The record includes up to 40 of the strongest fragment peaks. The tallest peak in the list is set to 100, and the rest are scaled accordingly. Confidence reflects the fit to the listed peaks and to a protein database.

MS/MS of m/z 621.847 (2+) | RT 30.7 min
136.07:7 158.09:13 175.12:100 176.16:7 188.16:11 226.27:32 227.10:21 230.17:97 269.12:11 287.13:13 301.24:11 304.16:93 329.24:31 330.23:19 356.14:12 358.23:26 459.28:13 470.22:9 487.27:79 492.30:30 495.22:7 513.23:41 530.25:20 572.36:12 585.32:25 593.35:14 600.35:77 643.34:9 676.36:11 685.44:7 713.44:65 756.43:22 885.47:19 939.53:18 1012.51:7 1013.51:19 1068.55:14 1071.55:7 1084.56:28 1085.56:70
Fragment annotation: 175.12: y1 +R, 304.16: y2 +E, 530.25: y4 +PE, 643.34: y5 +L, 756.43: y6 +I, 885.47: y7 +E, 358.23: b1 +(tmt)-Q, 487.27: b2 +E, 600.35: b3 +I, 713.44: b4 +L, 939.53: b6 +PE, 158.09: y1-NH3, 287.13: y2-NH3, 513.23: y4-NH3, 330.23: a1, 459.28: a2, 572.36: a3, 685.44: a4, 227.10: int. PE, 356.14: int. PEE, 230.17: intact tag
Ranking:
  (tmt)-QEILPEER [near certain]
Mods: a TMT 6/10/11-plex tag on the N-terminus
Calculated monoisotopic mass: 1241.6819 Da
Matched intensity: 69%
Bonds covered: 6 of 7
Species: Homo sapiens
Observed mass: 1241.679 Da

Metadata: The material is from Homo sapiens. Proteins were cut into peptides with trypsin. Instrument: Orbitrap Fusion, HCD.